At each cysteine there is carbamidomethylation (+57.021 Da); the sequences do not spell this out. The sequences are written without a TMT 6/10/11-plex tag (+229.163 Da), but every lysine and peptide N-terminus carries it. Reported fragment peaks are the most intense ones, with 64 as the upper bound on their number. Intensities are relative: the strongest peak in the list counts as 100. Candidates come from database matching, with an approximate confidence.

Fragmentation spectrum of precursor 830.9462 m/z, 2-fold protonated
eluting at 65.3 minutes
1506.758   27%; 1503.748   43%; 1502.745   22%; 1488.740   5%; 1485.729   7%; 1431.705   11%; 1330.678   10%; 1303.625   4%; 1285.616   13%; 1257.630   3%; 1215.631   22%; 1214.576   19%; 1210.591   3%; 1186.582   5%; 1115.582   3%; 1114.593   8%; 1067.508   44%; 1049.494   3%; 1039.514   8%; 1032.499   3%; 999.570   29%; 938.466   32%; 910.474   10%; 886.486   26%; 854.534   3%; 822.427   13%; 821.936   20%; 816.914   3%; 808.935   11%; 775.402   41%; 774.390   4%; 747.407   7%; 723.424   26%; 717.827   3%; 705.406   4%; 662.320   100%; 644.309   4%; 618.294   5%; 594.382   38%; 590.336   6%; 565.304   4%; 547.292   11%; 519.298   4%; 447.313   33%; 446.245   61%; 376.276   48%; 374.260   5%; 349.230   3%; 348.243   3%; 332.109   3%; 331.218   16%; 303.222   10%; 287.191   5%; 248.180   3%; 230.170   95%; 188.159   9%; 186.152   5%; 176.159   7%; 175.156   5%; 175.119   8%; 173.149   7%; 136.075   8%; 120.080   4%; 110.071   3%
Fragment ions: y1 +K at 376.276, y2 +A at 447.313, y3 +F at 594.382, y4 +E at 723.424, y5 +Y at 886.486, y6 +L at 999.570, y7 +D at 1114.593, y9 +DT at 1330.678, b1 +T at 331.218, b2 +D at 446.245, b3 +T at 547.292, b4 +D at 662.320, b5 +L at 775.402, b6 +Y at 938.466, b7 +E at 1067.508, b8 +F at 1214.576, b9 +A at 1285.616, y4-H2O at 705.406, b4-H2O at 644.309, b7-H2O at 1049.494, a1 at 303.222, a3 at 519.298, a5 at 747.407, a6 at 910.474, a7 at 1039.514, a8 at 1186.582, p-H2O^2 at 821.936, p-NH3^2 at 822.427, DTD internal at 332.109, immonium F at 120.080, immonium Y at 136.075, whole tag at 230.170
Candidate peptides:
  TDTDLYEFAK (prob. 99%)
Modifications: only the fixed ones | Calculated mass: 1659.8761 Da | Intensity explained: 75% | Neutral mass: 1659.878 Da

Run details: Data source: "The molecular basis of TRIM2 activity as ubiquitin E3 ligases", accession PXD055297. The study's record names Homo sapiens and Mus musculus. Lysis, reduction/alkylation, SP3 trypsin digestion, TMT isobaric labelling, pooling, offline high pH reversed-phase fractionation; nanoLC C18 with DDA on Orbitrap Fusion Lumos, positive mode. Conditions of this sample: method: TMT isobaric labelling, high pH reversed-phase fractionation, nanoLC-MS/MS DDA; fraction: fraction 10. Digest: trypsin. Fragmentation = HCD.